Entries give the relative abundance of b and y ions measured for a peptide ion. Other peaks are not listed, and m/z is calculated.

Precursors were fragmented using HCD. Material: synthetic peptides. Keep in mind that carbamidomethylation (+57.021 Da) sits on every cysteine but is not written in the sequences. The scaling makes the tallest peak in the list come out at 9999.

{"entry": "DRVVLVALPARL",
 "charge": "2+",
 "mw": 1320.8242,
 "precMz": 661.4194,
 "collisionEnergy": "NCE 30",
 "mz": [1050.703, 1034.636, 951.635, 866.546, 852.567, 753.462, 739.482, 682.425, 640.414, 603.906, 595.872, 569.377, 470.272, 456.293, 371.204, 272.135],
 "intensity": [600, 200, 600, 1300, 700, 400, 600, 200, 900, 9999, 1500, 200, 100, 400, 200, 800],
 "assignment": ["y10", "b10", "y9", "b8", "y8", "b7", "y7", "b6", "y6", "y11^2", "b11^2", "y5", "b4", "y4", "b3", "b2"]}

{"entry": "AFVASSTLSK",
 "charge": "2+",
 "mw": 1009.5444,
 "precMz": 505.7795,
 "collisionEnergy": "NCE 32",
 "mz": [939.515, 792.446, 693.378, 622.341, 535.309, 448.277, 396.727, 347.229, 318.181, 234.145, 219.113, 147.113],
 "intensity": [200, 7797, 9999, 4699, 1000, 600, 100, 800, 1600, 1400, 8500, 300],
 "assignment": ["y9", "y8", "y7", "y6", "y5", "y4", "y8^2", "y3", "b3", "y2", "b2", "y1"]}

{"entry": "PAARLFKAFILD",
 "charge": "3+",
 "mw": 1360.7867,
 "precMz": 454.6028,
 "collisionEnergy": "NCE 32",
 "mz": [1002.588, 855.520, 784.483, 656.388, 632.874, 558.340, 509.319, 501.798, 428.264, 396.235, 392.745, 328.698, 247.129, 169.097, 134.045],
 "intensity": [1999, 2900, 5097, 4099, 1500, 2700, 1000, 9999, 7699, 1100, 3999, 500, 7201, 2300, 5000],
 "assignment": ["b9", "b8", "b7", "b6", "y11^2", "b10^2", "b5", "b9^2", "b8^2", "b4", "b7^2", "b6^2", "y2", "b2", "y1"]}

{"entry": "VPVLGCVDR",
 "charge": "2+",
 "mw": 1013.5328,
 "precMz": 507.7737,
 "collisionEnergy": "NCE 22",
 "mz": [915.472, 840.428, 818.419, 719.350, 606.266, 549.245, 466.302, 458.239, 409.713, 409.281, 296.197, 197.128, 175.119],
 "intensity": [500, 200, 1500, 1899, 2400, 200, 100, 9999, 400, 800, 900, 1500, 300],
 "assignment": ["y8", "b8", "y7", "y6", "y5", "y4", "b5", "y8^2", "y7^2", "b4", "b3", "b2", "y1"]}

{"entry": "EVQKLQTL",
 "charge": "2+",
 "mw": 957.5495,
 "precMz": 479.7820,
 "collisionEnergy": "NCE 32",
 "mz": [827.462, 730.446, 602.387, 598.356, 361.208, 233.150, 229.118, 132.102],
 "intensity": [1000, 5097, 4899, 1500, 900, 8998, 1600, 9999],
 "assignment": ["b7", "y6", "y5", "b5", "y3", "y2", "b2", "y1"]}

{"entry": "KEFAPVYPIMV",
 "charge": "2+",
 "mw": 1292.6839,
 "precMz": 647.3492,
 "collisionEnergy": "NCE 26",
 "mz": [1176.612, 1045.572, 932.488, 835.435, 818.448, 672.372, 622.327, 588.810, 523.289, 476.250, 466.747, 459.264, 418.221, 249.127, 118.086],
 "intensity": [1300, 9999, 400, 8900, 700, 1700, 900, 300, 500, 1500, 3401, 2600, 1000, 6498, 800],
 "assignment": ["b10", "b9", "b8", "b7", "y7", "b6", "y5", "b10^2", "b9^2", "b4", "b8^2", "y4", "b7^2", "y2", "y1"]}

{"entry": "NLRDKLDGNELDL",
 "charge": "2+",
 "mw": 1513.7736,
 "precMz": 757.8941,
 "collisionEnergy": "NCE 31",
 "mz": [1383.686, 1268.659, 1155.575, 1026.533, 1016.526, 912.490, 888.431, 855.468, 740.441, 692.347, 660.320, 634.833, 627.357, 578.291, 513.770, 499.262, 489.255, 456.749, 428.238, 384.235, 360.213, 247.129, 228.134, 132.102],
 "intensity": [100, 200, 1000, 800, 200, 500, 100, 2700, 1500, 9999, 200, 4699, 1100, 4699, 700, 1000, 200, 300, 400, 600, 300, 1200, 100, 300],
 "assignment": ["b12", "b11", "b10", "b9", "y9", "b8", "y8", "b7", "b6", "b12^2", "y6", "b11^2", "b5", "b10^2", "b9^2", "b4", "y4", "b8^2", "b7^2", "b3", "y3", "y2", "b2", "y1"]}

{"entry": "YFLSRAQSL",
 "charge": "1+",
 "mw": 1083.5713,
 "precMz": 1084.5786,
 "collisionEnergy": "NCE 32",
 "mz": [953.484, 921.515, 866.452, 774.447, 738.393, 667.356, 661.363, 574.331, 511.255, 424.223, 347.193, 311.139],
 "intensity": [5097, 800, 1999, 700, 3300, 9999, 1600, 1700, 1600, 3401, 600, 9901],
 "assignment": ["b8", "y8", "b7", "y7", "b6", "b5", "y6", "y5", "b4", "b3", "y3", "b2"]}

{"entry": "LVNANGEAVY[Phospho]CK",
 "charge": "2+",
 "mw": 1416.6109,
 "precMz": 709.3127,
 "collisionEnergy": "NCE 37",
 "mz": [1205.466, 1091.423, 1020.386, 906.343, 849.321, 720.279, 649.242, 550.173, 398.240, 327.203, 307.143, 213.160, 147.113],
 "intensity": [600, 900, 1400, 2900, 600, 4499, 3401, 9999, 400, 2300, 3601, 3200, 900],
 "assignment": ["y10", "y9", "y8", "y7", "y6", "y5", "y4", "y3", "b4", "b3", "y2", "b2", "y1"]}

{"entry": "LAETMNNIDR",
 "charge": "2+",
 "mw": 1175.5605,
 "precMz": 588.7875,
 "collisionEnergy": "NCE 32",
 "mz": [1063.484, 992.447, 863.404, 774.345, 762.356, 631.316, 517.273, 432.206, 415.219, 403.230, 381.682, 314.171, 290.146, 185.128, 175.119],
 "intensity": [4699, 9398, 9999, 100, 6498, 7001, 2500, 400, 600, 1500, 400, 1500, 2199, 9799, 4199],
 "assignment": ["y9", "y8", "y7", "b7", "y6", "y5", "y4", "y7^2", "b4", "y3", "y6^2", "b3", "y2", "b2", "y1"]}

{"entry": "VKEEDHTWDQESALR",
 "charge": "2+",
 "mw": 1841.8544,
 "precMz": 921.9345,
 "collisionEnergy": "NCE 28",
 "mz": [1615.698, 1486.656, 1397.597, 1357.613, 1242.586, 1140.496, 1105.527, 1025.469, 1004.480, 872.400, 839.389, 818.400, 808.353, 743.831, 738.342, 703.373, 621.797, 601.283, 446.272, 175.119],
 "intensity": [2121, 1515, 2121, 2727, 8183, 4545, 9696, 2424, 6664, 3332, 2424, 4545, 9999, 1212, 4545, 6967, 2424, 3029, 3029, 2727],
 "assignment": ["y13", "y12", "b11", "y11", "y10", "b9", "y9", "b8", "y8", "y14^2", "b7", "y7", "y13^2", "y12^2", "b6", "y6", "y10^2", "b5", "y4", "y1"]}

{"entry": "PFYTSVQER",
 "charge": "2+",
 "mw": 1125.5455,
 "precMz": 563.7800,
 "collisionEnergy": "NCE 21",
 "mz": [1029.500, 952.441, 882.432, 823.398, 719.368, 695.340, 618.321, 596.271, 531.289, 515.254, 509.239, 441.719, 432.220, 408.192, 304.162, 245.128, 175.119],
 "intensity": [1800, 200, 9999, 100, 4299, 200, 2400, 400, 1000, 300, 1100, 300, 800, 2700, 300, 6601, 300],
 "assignment": ["y8", "b8", "y7", "b7", "y6", "b6", "y5", "b5", "y4", "y8^2", "b4", "y7^2", "y3", "b3", "y2", "b2", "y1"]}